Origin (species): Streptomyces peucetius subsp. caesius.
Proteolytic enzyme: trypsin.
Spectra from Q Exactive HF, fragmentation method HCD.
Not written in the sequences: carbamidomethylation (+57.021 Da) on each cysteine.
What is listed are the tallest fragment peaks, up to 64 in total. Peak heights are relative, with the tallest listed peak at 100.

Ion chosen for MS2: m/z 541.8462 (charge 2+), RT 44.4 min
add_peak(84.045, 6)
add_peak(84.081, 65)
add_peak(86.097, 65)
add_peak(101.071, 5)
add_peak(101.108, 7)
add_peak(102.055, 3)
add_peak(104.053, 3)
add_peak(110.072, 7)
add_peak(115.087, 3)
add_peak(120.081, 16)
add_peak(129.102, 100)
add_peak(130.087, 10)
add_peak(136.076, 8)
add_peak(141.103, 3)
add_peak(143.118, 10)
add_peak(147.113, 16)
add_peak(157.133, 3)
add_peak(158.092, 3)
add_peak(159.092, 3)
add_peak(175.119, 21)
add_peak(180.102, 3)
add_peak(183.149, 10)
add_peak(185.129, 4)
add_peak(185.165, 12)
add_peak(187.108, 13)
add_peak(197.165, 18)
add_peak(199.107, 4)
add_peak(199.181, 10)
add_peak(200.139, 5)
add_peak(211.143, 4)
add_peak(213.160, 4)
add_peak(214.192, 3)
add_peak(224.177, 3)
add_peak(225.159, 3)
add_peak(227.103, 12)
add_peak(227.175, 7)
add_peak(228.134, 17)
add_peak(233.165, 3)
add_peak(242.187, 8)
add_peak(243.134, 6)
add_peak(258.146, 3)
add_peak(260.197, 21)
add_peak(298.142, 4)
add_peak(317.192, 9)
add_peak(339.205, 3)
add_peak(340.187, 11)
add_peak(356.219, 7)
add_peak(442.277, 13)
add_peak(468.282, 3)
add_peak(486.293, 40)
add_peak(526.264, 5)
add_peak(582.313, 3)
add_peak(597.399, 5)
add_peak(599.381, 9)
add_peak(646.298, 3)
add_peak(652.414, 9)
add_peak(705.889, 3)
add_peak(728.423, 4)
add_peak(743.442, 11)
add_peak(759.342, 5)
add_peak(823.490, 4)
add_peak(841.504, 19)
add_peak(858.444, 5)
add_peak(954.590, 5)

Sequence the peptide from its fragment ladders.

The precursor m/z of 541.8462 at charge 2+ translates to a neutral mass of 1081.678 Da.

y series read C-terminus first; origin at water plus a proton (19.018):
y1 147.113: +128.095 = K
y2 260.197: +113.084 = L/I
y4 486.293: +226.096 = a gap that fits E + P (order open)
y5 599.381: +113.088 = L/I
y6 728.423: +129.042 = E
y7 841.504: +113.081 = L/I
y8 954.590: +113.086 = L/I
Step from the last y ion to MH+: 128.10 = K

Reading the b ions from the N-terminus, with a proton (1.007) as the start:
b2 242.187: +241.180 = a gap that fits K + L/I (order open)
b? 597.399: +355.212 = a stretch of undetermined residues
b? 823.490: +226.091 = a gap that fits E + P (order open)
Step from the last b ion to MH+ less water: 241.18 = a gap that fits K + L/I (order open)

So far the sequence reads KLLEL[226.091 Da]LK, with masses in place of the unread parts. L is written for L/I.

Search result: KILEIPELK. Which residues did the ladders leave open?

- PE: calculated 226.095, observed 226.091
Calculated mass 1081.675 Da; observed 1081.678 Da.

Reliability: very strong, 99%
Annotated peaks: 84.045 imm. E-H2O | 84.081 imm. K-NH3 | 86.097 imm. L/I | 101.108 a1 | 102.055 imm. E | 129.102 y1-H2O | 130.087 y1-NH3 | 147.113 y1 | 214.192 a2 | 224.177 b2-H2O | 225.159 b2-NH3 | 242.187 b2 | 260.197 y2 | 340.187 int EIP | 356.219 int ILE | 468.282 y4-H2O | 486.293 y4 | 597.399 b5 | 599.381 y5 | 728.423 y6 | 823.490 b7 | 841.504 y7 | 954.590 y8